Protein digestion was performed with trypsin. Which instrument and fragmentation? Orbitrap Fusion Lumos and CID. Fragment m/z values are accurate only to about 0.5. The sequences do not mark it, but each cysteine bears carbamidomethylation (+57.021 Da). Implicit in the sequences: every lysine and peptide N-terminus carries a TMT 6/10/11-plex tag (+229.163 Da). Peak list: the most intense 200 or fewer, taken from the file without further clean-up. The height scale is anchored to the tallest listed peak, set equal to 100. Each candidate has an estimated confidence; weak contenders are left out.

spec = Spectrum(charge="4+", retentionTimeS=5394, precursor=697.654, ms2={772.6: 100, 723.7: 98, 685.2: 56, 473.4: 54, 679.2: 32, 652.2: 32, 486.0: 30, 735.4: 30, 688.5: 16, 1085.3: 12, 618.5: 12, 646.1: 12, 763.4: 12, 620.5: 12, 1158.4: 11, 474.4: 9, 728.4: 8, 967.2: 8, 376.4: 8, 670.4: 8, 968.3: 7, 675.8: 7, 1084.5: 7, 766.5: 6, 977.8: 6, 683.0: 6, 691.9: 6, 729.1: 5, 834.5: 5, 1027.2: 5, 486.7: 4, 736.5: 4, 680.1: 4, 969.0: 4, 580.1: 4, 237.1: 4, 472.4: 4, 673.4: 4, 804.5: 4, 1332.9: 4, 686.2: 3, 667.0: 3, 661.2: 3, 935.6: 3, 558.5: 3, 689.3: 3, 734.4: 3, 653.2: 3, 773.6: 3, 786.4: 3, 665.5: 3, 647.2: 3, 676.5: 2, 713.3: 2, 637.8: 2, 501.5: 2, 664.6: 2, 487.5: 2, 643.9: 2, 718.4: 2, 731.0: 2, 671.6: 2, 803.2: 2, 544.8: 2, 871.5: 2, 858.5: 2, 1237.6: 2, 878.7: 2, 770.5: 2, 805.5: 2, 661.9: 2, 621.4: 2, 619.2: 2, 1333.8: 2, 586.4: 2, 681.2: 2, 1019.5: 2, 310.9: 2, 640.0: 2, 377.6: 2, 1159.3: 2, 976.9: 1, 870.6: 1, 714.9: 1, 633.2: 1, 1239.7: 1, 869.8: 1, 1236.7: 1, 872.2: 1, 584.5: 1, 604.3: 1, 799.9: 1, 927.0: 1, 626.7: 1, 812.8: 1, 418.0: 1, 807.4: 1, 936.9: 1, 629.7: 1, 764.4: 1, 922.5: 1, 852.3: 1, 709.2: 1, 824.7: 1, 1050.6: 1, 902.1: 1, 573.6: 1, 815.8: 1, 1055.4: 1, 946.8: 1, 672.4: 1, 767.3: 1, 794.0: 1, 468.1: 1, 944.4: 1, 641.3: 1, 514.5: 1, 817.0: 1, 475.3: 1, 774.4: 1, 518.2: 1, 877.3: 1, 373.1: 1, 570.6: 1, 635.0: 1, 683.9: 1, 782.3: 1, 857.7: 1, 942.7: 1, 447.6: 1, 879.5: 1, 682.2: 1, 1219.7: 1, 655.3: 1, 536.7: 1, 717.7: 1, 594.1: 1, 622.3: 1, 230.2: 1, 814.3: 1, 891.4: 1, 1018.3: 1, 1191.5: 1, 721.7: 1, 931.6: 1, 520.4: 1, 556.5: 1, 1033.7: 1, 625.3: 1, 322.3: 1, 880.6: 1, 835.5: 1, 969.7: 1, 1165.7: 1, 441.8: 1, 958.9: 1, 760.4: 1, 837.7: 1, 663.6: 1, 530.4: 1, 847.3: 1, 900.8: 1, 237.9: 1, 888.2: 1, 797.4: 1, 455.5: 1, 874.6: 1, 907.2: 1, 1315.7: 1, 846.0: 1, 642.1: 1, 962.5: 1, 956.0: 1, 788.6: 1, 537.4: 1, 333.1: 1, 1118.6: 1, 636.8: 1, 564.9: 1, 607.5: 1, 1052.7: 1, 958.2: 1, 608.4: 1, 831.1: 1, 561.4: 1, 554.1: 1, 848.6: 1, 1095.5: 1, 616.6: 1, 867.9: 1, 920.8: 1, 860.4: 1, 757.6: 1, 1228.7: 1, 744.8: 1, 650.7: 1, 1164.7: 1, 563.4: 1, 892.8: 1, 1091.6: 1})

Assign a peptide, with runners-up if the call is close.
GKKPIEDPANDTVDFPK - high, 99%

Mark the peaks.
y(1) (376.4) | y(1) isotope (377.6) | y(2) (473.4) | y(2) isotope (474.4) | b(3)^2+ (501.5) | y(9)^2+ (618.5) | y(3) (620.5) | y(3) isotope (621.4) | b(12)^3+ (652.2) | y(10)^2+ (667.0) | b(13)^3+ (685.2) | y(4)-NH3 (718.4) | b(14)^3+ (723.7) | b(7)^2+ (728.4) | y(4) (735.4) | y(4) isotope (736.5) | b(15)^3+ (772.6) | y(5) (834.5) | y(5) isotope (835.5) | y(6) (935.6) | b(12)^2+ (977.8) | b(13)^2+ (1027.2) | b(15)^2+ (1158.4) | y(10) (1332.9) | y(10) isotope (1333.8)